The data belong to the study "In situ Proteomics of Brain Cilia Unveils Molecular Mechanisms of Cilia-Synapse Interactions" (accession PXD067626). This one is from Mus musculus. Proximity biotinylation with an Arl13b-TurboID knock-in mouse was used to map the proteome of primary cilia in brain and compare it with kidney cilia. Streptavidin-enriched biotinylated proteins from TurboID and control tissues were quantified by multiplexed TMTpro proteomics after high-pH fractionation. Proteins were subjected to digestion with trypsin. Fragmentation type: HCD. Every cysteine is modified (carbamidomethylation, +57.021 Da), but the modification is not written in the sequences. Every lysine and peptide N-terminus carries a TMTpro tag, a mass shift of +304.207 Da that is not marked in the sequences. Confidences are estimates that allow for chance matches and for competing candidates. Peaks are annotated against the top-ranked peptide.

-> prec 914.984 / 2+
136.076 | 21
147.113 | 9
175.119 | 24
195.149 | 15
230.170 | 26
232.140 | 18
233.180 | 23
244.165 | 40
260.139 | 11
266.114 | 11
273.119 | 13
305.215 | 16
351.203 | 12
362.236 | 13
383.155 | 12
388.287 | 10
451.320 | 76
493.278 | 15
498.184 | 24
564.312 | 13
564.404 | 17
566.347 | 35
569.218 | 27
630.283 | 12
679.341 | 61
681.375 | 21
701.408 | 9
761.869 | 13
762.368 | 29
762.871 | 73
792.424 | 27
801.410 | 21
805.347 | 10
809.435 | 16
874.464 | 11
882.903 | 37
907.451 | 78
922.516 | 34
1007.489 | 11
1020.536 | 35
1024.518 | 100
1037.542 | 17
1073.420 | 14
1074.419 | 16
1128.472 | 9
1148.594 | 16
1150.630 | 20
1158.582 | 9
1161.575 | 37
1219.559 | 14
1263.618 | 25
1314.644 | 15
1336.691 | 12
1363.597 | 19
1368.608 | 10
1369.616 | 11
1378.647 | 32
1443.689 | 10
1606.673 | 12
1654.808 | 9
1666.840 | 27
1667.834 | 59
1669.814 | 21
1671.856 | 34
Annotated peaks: 451.320 y1+ +K, 566.347 y2+ +D, 681.375 y3+ +D, 809.435 y4+ +Q, 922.516 y5+ +I, 1037.542 y6+ +D, 1150.630 y7+ +I, 1336.691 y9+ +AD, 362.236 b1+ +G, 493.278 b2+ +M, 564.312 b3+ +A, 679.341 b4+ +D, 792.424 b5+ +I, 907.451 b6+ +D, 1020.536 b7+ +I, 1148.594 b8+ +Q, 1263.618 b9+ +D, 1378.647 b10+ +D, 305.215 cleaved tag
Call: GMADIDIQDDK - very strong, 99%
PTMs: only the fixed ones | Calculated monoisotopic mass: 1827.9534 Da | Intensity explained: 37% | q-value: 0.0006 | Organism: Mus musculus | Precursor neutral mass: 1827.953 Da | Order not fixed by the main ion series: none